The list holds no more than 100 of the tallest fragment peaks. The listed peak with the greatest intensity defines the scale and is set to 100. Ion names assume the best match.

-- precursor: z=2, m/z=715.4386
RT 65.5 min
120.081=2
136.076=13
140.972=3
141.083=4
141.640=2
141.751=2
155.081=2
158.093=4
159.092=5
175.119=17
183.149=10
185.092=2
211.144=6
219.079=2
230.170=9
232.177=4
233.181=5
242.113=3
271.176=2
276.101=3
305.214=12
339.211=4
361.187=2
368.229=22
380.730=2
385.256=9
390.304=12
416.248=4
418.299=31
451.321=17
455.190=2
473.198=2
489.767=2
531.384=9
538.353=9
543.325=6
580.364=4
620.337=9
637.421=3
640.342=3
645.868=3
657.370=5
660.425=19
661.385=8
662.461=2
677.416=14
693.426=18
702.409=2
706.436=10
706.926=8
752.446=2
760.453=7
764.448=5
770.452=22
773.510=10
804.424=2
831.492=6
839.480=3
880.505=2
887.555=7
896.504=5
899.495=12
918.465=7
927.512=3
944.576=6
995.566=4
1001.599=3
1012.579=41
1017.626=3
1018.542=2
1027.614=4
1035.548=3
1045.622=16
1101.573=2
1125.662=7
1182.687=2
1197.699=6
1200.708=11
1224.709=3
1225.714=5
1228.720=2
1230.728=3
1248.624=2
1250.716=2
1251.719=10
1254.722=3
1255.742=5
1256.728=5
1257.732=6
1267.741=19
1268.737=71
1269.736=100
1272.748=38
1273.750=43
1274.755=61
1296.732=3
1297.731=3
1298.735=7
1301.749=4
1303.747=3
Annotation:
y1-NH3+ 158.09
y1+ 175.12
y2-NH3+ 271.18
intact tag 305.21
y3-NH3+ 368.23
y3+ 385.26
a1+ 390.30
b1+ 418.30
b2+ 531.38
y5+ 543.33
y6-NH3+ 640.34
y6+ 657.37
b3+ 660.43
precursor-H2O++ 706.44
precursor-NH3++ 706.93
y7-H2O+ 752.45
y7+ 770.45
b4+ 773.51
b5+ 887.56
y8+ 899.50
b6+ 944.58
y9+ 1012.58
a7+ 1017.63
b7-H2O+ 1027.61
b7+ 1045.62
Match: [TMTpro]-ILEINGTPIR
Est. probability: 99%
PTMs: a TMTpro tag on the N-terminus; Error: +0.1 ppm; Intensity explained: 31%; Cleavages seen: 8 of 9; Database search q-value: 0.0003; Protein: LIM domain kinase 1 (Limk1, P53668); Location: 223-232; Protein's organism: Mus musculus; Neutral mass: 1428.863 Da

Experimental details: Sampled organism(s): Mus musculus. Peptides were produced with trypsin as the protease. Fragmentation by HCD.